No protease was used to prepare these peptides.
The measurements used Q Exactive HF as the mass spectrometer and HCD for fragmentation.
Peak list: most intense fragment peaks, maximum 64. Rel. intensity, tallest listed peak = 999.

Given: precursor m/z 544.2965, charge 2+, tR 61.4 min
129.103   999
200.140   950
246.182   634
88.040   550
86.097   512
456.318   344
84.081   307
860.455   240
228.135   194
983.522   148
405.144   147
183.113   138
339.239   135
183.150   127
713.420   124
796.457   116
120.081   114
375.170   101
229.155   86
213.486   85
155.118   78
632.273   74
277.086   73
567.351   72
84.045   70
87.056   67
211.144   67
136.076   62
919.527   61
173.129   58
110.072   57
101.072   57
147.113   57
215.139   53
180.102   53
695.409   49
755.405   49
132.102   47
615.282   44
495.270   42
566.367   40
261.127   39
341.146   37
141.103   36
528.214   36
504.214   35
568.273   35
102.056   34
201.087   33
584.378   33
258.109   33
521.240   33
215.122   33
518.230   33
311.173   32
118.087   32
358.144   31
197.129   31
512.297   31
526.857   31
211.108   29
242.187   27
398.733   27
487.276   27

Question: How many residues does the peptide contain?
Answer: Residue count: 9.

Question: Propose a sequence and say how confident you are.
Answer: NLM[+15.9949]EQPIKV (prob. 0.99)

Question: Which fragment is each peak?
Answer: 118.09 y1, 246.18 y2, 456.32 y4, 584.38 y5, 713.42 y6, 860.46 y7, 487.28 y8²⁺, 228.14 b2, 375.17 b3, 504.21 b4, 632.27 b5, 229.16 y2-NH3, 567.35 y5-NH3, 695.41 y6-H2O, 796.46 y7-CH4SO, 211.11 b2-NH3, 311.17 b3-CH4SO, 358.14 b3-NH3, 568.27 b5-CH4SO, 87.06 a1, 200.14 a2, 512.30 precursor-CH4SO²⁺, 183.15 int PI-CO, 211.14 int PI, 242.19 int IK, 258.11 int EQ, 261.13 int LM[+15.9949], 277.09 int M[+15.9949]E, 339.24 int PIK, 405.14 int M[+15.9949]EQ, 518.23 int LM[+15.9949]EQ, 84.05 immonium E-H2O, 84.08 immonium K-NH3, 86.10 immonium L/I, 101.07 immonium Q, 102.06 immonium E

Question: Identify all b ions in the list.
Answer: b2, b3, b4 and b5.

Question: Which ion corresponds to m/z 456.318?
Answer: m/z 456.318, ion y4, the last 4 residues (PIKV), charge 1+.

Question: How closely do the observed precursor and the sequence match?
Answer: The mass error is +3.8 ppm, as the calculated m/z is 544.2944.

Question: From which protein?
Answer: Junction plakoglobin (JUP, P14923), residues 5 to 13.